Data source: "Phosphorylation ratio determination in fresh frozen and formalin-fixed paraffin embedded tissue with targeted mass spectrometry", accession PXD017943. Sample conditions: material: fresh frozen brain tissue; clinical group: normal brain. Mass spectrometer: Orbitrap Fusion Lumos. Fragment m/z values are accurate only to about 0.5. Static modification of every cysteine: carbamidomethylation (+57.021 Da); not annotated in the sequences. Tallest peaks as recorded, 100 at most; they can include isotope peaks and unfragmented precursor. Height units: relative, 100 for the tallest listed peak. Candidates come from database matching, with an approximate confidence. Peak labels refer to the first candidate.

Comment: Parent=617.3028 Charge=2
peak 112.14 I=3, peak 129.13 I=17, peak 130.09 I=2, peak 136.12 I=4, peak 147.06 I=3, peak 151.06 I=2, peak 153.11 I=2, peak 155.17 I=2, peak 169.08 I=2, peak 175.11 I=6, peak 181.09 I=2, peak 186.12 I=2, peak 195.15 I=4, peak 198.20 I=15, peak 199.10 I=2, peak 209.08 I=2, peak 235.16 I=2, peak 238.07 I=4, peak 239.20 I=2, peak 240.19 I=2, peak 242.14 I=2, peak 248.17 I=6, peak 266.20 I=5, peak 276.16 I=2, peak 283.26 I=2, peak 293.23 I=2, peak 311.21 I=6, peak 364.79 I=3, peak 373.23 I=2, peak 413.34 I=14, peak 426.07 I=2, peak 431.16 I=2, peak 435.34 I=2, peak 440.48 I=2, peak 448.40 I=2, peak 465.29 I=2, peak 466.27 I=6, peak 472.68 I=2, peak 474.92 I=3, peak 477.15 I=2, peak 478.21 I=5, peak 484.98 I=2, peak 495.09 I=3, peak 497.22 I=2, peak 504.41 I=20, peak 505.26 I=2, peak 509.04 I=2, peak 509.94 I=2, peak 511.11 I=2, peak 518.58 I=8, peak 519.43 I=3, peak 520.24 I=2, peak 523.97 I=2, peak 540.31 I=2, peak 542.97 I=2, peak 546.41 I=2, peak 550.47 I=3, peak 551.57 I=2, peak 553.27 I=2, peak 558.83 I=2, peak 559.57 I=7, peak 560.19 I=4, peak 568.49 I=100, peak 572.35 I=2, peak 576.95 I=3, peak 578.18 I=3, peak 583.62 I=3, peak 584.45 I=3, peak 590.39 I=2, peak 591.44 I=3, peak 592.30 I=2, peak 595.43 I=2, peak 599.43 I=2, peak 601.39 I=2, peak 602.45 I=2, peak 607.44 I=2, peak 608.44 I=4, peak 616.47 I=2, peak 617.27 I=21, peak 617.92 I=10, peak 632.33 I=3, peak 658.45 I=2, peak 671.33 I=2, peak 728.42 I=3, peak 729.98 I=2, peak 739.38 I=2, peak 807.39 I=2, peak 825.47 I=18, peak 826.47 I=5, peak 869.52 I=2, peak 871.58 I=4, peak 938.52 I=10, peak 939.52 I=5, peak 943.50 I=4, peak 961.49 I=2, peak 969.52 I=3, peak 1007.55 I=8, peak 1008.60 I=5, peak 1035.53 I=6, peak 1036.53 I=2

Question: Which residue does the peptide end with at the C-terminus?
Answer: It is arginine (R).

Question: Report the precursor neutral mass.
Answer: M = (m/z − 1.00728) × 2 = 1232.591 Da.

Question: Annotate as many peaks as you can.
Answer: y1 at 175.11 | y5 at 591.44 | y7 at 825.47 | y7^2 at 413.34 | y8 at 938.52 | y9-H3PO4 at 1007.55 | y9-H3PO4^2 at 504.41 | b2-H3PO4 at 198.20 | b3-H3PO4 at 311.21 | b6-H3PO4 at 658.45 | b9-H3PO4 at 961.49 | precursor-H3PO4^2 at 568.49 | y7 M+1 at 826.47 | y8 M+1 at 939.52 | y9-H3PO4 M+1 at 1008.60

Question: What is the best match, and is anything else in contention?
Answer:
* KS[Phospho]IPHITSDR 99%